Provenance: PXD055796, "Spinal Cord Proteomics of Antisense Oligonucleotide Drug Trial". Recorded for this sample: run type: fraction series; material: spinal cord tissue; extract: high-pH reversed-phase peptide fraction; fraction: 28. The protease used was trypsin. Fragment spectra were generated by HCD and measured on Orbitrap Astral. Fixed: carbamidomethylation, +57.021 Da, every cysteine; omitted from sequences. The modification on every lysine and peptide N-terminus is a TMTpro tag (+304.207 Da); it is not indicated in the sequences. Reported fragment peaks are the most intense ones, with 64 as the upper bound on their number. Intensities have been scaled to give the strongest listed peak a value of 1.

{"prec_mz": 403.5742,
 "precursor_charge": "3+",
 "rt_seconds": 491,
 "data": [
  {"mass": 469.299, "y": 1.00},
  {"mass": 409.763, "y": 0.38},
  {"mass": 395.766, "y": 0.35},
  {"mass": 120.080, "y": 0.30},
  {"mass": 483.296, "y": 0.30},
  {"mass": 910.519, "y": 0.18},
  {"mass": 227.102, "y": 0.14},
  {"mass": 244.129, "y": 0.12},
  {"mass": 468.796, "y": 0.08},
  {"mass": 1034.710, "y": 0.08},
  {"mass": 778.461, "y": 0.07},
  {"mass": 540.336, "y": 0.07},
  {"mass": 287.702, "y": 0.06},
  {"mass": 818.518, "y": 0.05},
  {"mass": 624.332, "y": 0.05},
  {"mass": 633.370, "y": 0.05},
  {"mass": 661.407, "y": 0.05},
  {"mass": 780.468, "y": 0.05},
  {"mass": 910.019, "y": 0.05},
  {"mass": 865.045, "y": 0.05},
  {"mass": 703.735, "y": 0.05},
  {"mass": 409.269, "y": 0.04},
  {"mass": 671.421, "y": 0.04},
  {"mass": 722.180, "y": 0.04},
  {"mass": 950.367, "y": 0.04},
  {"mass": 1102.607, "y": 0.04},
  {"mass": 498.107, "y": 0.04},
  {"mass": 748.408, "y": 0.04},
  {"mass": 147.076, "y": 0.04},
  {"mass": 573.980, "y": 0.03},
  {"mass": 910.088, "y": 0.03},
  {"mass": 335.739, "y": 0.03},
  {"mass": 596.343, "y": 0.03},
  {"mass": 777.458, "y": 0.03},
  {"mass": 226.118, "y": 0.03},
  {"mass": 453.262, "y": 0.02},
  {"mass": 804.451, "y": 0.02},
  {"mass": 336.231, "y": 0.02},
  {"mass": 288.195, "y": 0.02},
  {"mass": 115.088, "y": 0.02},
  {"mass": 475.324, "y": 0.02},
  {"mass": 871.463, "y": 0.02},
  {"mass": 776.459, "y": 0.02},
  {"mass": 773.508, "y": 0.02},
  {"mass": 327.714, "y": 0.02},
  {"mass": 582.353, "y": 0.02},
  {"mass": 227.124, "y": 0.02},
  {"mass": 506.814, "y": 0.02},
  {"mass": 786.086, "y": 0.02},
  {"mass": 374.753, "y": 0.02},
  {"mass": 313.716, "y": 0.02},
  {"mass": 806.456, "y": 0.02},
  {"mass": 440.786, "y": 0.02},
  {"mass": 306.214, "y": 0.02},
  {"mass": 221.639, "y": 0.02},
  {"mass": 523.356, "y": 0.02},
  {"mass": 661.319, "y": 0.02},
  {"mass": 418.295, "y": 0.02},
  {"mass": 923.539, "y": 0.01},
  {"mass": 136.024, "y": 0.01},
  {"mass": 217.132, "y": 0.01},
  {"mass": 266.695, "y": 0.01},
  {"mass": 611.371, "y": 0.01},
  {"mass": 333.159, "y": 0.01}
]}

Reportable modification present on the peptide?
No, none to report.

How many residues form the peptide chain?
It contains 7 residues.

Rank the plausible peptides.
IRPFFPQ
Confidence: 0.98
Alternatives: none found

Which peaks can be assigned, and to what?
409.763 → b4^2
120.080 → imm. F
483.296 → b5^2
227.102 → y2-NH3
244.129 → y2
287.702 → b2^2
818.518 → b4
147.076 → y1
226.118 → y2-H2O
336.231 → b3^2
327.714 → b3-NH3^2
418.295 → b1